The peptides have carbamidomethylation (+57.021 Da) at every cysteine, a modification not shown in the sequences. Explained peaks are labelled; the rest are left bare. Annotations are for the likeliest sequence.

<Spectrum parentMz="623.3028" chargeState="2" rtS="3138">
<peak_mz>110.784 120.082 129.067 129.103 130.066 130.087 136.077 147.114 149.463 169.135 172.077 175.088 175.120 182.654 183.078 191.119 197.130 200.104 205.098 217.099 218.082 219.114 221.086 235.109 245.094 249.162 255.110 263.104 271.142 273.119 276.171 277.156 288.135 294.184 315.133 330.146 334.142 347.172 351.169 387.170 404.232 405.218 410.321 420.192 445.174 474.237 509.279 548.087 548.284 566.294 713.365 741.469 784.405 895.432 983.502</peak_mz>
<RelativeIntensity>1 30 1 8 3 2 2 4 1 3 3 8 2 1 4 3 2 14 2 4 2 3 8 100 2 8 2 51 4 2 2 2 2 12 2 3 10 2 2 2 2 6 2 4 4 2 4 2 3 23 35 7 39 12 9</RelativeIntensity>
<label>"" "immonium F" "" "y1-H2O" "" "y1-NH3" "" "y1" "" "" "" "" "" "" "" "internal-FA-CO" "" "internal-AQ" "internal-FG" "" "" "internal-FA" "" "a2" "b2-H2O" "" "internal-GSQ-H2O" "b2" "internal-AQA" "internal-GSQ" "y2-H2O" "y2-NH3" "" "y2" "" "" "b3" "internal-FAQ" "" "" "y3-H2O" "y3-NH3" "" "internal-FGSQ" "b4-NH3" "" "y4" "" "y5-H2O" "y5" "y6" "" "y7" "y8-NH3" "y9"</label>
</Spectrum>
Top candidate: N[+0.9840]FAQAFGSQFK [99%]
Mass error: +6.8 ppm; Share of listed intensity explained: 84%; Bonds covered: 8 of 10; Protein: Zinc finger protein 281 (ZNF281, Q9Y2X9); Location: 830-840; Taxon: Homo sapiens

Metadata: Organism of origin: Homo sapiens. The fragments were produced by HCD.